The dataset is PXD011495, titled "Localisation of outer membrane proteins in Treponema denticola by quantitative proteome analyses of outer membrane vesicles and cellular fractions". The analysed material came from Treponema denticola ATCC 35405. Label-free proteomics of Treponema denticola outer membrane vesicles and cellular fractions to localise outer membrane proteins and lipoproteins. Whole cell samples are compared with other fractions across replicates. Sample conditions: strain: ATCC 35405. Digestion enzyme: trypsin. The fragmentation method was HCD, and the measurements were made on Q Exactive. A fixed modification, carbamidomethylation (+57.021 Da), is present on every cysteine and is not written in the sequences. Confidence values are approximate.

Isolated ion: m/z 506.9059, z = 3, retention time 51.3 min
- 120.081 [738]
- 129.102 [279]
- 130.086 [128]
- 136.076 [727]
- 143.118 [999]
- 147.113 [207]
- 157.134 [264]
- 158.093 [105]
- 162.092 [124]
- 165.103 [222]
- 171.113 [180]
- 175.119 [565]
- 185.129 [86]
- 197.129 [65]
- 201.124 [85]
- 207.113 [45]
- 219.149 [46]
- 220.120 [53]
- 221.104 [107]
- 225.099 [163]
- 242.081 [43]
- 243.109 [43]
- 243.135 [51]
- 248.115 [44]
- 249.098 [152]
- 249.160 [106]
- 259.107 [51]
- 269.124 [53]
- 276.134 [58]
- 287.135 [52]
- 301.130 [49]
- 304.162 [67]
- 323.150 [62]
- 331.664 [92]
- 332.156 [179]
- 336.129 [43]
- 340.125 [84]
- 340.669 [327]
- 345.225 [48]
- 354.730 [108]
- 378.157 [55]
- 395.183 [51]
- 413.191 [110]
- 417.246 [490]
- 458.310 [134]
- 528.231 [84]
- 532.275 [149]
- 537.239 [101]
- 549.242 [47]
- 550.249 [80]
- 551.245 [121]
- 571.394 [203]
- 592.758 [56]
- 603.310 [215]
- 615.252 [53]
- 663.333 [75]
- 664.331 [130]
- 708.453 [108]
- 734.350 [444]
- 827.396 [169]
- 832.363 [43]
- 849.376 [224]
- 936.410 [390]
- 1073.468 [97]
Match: AVFQHSDMADLER (high)
Modifications: none
Calculated mass: 1517.6933 Da
Bonds covered: 10 of 12
Protein: 8-amino-7-oxononanoate synthase (TDE_2194, Q73KM3)
Precursor neutral mass: 1517.696 Da
Peak identities:
- 120.081 [738] imm(F)
- 129.102 [279] ?
- 130.086 [128] ?
- 136.076 [727] ?
- 143.118 [999] a2
- 147.113 [207] ?
- 157.134 [264] ?
- 158.093 [105] y1-NH3
- 162.092 [124] ?
- 165.103 [222] ?
- 171.113 [180] b2
- 175.119 [565] y1
- 185.129 [86] ?
- 197.129 [65] ?
- 201.124 [85] ?
- 207.113 [45] ?
- 219.149 [46] ?
- 220.120 [53] ?
- 221.104 [107] ?
- 225.099 [163] int. HS
- 242.081 [43] ?
- 243.109 [43] ?
- 243.135 [51] int. LE
- 248.115 [44] ?
- 249.098 [152] ?
- 249.160 [106] ?
- 259.107 [51] ?
- 269.124 [53] ?
- 276.134 [58] int. FQ
- 287.135 [52] y2-NH3
- 301.130 [49] ?
- 304.162 [67] y2
- 323.150 [62] ?
- 331.664 [92] ?
- 332.156 [179] ?
- 336.129 [43] ?
- 340.125 [84] int. HSD
- 340.669 [327] ?
- 345.225 [48] ?
- 354.730 [108] ?
- 378.157 [55] ?
- 395.183 [51] ?
- 413.191 [110] int. FQH
- 417.246 [490] y3
- 458.310 [134] ?
- 528.231 [84] y9-H2O++
- 532.275 [149] y4
- 537.239 [101] y9++
- 549.242 [47] ?
- 550.249 [80] ?
- 551.245 [121] ?
- 571.394 [203] ?
- 592.758 [56] y10-NH3++
- 603.310 [215] y5
- 615.252 [53] ?
- 663.333 [75] ?
- 664.331 [130] ?
- 708.453 [108] ?
- 734.350 [444] y6
- 827.396 [169] ?
- 832.363 [43] ?
- 849.376 [224] y7
- 936.410 [390] y8
- 1073.468 [97] y9